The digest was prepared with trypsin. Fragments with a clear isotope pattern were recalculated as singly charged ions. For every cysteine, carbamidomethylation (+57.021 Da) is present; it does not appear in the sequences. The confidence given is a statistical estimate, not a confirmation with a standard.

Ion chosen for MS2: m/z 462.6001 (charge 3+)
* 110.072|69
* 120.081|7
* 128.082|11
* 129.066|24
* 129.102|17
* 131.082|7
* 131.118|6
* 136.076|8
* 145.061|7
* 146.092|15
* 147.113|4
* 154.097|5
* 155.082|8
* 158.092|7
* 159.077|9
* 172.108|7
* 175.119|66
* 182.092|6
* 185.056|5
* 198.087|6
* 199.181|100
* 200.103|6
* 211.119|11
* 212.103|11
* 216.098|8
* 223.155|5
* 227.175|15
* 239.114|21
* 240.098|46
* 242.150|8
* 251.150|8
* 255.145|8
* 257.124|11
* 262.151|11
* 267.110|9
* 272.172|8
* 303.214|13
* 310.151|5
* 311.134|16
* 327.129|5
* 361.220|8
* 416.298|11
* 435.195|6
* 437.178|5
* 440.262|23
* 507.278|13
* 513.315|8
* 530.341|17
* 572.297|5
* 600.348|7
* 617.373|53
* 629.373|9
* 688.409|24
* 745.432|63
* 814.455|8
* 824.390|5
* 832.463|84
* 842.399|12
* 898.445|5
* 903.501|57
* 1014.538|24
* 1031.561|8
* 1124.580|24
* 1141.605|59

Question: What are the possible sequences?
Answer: LIQQASGASNLKR, 99%

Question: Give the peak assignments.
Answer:
int. GA	129.066
int. AS-CO	131.082
int. SG	145.061
y1-NH3	158.092
int. AS	159.077
int. QA-CO	172.108
y1	175.119
int. ASG-H2O	198.087
a2	199.181
int. QA	200.103
int. ASG	216.098
b2	227.175
int. IQ	242.150
int. QQ	257.124
y2	303.214
y3	416.298
y10-H2O^2	507.278
y4-NH3	513.315
y4	530.341
y5-NH3	600.348
y5	617.373
y6	688.409
y7	745.432
y8-H2O	814.455
y8	832.463
y9	903.501
y10-NH3	1014.538
y10	1031.561
y11-H2O	1141.605

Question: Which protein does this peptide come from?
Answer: SFRICE_015281 (SFRICE_015281, A0A2H1VZJ0, Spodoptera frugiperda), residues 239 to 251; the same sequence is also encoded elsewhere (other genes: 3).